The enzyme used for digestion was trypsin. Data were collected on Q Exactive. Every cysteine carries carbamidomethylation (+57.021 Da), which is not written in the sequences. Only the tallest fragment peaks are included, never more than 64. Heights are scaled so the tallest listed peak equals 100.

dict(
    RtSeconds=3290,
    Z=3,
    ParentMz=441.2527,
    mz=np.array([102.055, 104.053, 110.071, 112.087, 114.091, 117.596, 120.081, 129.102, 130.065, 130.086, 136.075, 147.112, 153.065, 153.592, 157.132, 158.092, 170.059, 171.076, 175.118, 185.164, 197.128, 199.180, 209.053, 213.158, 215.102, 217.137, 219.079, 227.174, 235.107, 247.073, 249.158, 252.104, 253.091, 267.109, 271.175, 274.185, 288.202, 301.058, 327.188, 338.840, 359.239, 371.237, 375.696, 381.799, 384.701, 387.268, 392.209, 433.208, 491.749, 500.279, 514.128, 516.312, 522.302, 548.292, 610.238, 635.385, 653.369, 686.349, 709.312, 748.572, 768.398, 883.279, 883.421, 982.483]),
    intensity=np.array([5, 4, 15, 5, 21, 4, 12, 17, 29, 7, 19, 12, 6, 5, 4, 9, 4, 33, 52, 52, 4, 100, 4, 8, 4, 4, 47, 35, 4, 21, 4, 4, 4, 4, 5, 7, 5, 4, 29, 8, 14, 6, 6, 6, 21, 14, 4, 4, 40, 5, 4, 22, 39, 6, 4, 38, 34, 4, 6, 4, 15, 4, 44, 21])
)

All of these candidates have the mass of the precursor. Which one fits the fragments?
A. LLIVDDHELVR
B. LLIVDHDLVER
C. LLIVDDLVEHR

Select A (LLIVDDHELVR).

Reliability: near certain
Ions assigned:
102.055: immonium E
110.071: immonium H
112.087: immonium R-NH3
158.092: y1-NH3
175.118: y1
185.164: IV-CO internal
199.180: a2
213.158: IV internal
215.102: VD internal
227.174: b2
253.091: DH internal
267.109: HE internal
274.185: y2
327.188: y5++
375.696: y6-H2O++
384.701: y6++
387.268: y3
433.208: y7-H2O++
491.749: y8++
516.312: y4
548.292: y9++
653.369: y5
768.398: y6
883.421: y7
982.483: y8